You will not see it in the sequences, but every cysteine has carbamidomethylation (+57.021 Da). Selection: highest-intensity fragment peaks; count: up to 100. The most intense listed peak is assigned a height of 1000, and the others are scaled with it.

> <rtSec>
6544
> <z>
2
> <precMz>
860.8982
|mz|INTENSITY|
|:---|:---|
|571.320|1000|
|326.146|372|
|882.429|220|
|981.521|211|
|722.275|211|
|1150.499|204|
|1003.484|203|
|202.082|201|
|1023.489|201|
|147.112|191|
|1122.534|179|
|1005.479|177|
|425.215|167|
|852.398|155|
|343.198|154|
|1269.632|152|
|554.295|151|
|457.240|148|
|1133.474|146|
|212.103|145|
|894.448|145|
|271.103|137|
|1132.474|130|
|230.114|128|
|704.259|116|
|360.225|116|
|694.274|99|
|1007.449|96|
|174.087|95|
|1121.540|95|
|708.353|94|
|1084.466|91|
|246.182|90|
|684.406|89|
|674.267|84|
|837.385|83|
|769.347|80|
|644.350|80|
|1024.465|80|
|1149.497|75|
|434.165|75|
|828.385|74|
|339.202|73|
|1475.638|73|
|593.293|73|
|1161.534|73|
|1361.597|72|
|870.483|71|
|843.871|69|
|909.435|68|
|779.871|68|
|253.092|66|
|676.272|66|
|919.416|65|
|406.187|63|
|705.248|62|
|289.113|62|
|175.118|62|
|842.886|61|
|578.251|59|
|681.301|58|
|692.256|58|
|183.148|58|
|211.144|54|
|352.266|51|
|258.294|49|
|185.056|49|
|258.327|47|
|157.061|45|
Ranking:
  NSSYFVEWIPNNVK plus an aluminium ion in place of three protons (+23.958 Da), site not determined (confidence 0.90)
Precursor neutral mass: 1719.782 Da
Fragment ions: 147.11 y1; 174.09 a2; 183.15 internal IP-CO; 185.06 b2-NH3; 202.08 b2; 211.14 internal IP; 212.10 internal PN; 246.18 y2; 271.10 b3-H2O; 289.11 b3; 326.15 internal PNN; 343.20 y3-NH3; 360.23 y3; 425.22 internal PNNV; 434.17 b4-H2O; 457.24 y4-NH3; 554.30 y5-NH3; 571.32 y5; 681.30 b6-NH3; 684.41 y6; 852.40 precursor-NH3(2+); 870.48 y7; 1005.48 y8-H2O; 1023.49 y8; 1122.53 y9; 1132.47 b9-H2O; 1133.47 b9-NH3; 1150.50 b9; 1269.63 y10; 1361.60 b11; 1475.64 b12

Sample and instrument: The sample originates from Homo sapiens. Sample conditions: material: retinal pigment epithelium, organelle-enriched fraction; clinical group: no AMD (Minnesota Grading System stage 1). Proteins were subjected to digestion with trypsin. Source instrument: Orbitrap Fusion Lumos.